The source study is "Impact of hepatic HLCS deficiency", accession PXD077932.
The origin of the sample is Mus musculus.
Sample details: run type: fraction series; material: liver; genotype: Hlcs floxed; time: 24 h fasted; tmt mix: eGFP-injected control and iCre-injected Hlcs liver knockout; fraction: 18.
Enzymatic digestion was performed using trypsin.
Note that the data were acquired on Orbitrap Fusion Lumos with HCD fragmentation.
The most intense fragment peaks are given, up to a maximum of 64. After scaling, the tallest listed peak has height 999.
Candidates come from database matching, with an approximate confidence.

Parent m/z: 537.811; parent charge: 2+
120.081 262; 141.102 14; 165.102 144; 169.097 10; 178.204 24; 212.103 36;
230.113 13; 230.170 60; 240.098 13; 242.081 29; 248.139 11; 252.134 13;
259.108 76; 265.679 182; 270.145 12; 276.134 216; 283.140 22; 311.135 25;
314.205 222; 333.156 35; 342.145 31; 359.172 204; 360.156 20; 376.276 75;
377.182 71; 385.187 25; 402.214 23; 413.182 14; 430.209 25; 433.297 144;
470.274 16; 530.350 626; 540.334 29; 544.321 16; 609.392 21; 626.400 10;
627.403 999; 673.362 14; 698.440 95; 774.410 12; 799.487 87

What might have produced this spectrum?
FQTAPPGK(+229.16)
Estimated probability: 99%

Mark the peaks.
y4 627.40
y3 530.35
imm. F 120.08
y4++ 314.21
b2 276.13
b3-H2O 359.17
y2 433.30
y5 698.44
y6 799.49
b2-NH3 259.11
y1 376.28
b3 377.18
tag ion 230.17
internal-QT-H2O 212.10
b4-H2O 430.21
y4-H2O 609.39
b3-NH3 360.16
internal-AP-CO 141.10
internal-PPG 252.13
internal-QT 230.11
internal-TAP 270.15
a2 248.14
internal-AP 169.10

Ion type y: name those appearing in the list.
y1, y2, y3, y4, y5 and y6.

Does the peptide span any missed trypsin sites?
Count: 0.